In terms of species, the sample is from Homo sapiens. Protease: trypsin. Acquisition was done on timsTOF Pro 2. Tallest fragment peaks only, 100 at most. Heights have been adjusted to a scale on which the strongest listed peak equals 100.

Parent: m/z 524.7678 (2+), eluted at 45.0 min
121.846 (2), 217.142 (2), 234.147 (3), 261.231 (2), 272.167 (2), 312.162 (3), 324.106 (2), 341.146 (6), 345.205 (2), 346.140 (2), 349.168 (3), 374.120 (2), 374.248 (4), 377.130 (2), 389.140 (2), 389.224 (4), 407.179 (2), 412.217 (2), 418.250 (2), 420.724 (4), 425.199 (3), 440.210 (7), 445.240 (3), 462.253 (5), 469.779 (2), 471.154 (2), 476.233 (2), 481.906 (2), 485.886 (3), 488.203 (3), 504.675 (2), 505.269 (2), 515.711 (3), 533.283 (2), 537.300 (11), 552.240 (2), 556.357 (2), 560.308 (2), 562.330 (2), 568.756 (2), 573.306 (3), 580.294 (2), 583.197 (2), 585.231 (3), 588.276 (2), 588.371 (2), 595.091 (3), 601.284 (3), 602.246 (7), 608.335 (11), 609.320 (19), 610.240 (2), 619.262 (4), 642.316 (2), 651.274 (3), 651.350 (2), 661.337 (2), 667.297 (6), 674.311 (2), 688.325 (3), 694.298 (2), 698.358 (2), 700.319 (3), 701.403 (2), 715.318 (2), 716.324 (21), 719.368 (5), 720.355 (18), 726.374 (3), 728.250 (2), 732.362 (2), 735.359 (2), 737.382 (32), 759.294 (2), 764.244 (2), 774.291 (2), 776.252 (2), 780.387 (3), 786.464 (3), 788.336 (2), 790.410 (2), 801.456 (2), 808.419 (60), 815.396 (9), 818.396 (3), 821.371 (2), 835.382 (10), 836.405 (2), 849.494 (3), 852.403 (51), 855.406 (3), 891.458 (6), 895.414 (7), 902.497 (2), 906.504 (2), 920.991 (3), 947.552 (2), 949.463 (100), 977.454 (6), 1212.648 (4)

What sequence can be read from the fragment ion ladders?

Since the precursor at m/z 524.7678 has charge 2+, its neutral mass is 1047.521 Da.

Start at 19.018 (water plus a proton) and follow the y series from the C-terminus:
y2 234.147: +215.129 = a gap (could be K + S, in either order)
y3 349.168: +115.021 = D
y4 462.253: +113.085 = L/I
y5 609.320: +147.067 = F
y6 737.382: +128.062 = Q
y7 852.403: +115.021 = D
y8 949.463: +97.060 = P
The gap from the last y ion to the whole peptide (MH+) is 99.07, which corresponds to V

b ladder as read from the N-terminus, with a proton (1.007) as the base:
b ion 440.210: +439.203 = a stretch that the mass alone does not identify
b ion 815.396: +375.186 = a stretch that the mass alone does not identify
Step from the final b ion to the whole peptide (MH+ - H2O): 215.12 = a gap (could be K + S, in either order)

Reading, N- to C-terminus: VPDQFLD[215.129] (unresolved stretches are given as masses). L = Leu or Ile.

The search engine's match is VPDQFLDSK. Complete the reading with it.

215.129 Da is SK, whose residues add up to 215.127.
Its calculated mass is 1047.524 Da, and the precursor gives 1047.521.

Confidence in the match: 99%
Peak annotations:
y2	234.147
internal-PDQ	341.146
y3	349.168
a4	412.217
b4	440.210
y4	462.253
y5	609.320
internal-PDQFLD	716.324
y6-18	719.368
y6-17	720.355
y6	737.382
b7	815.396
y7-17	835.382
y7	852.403
y8	949.463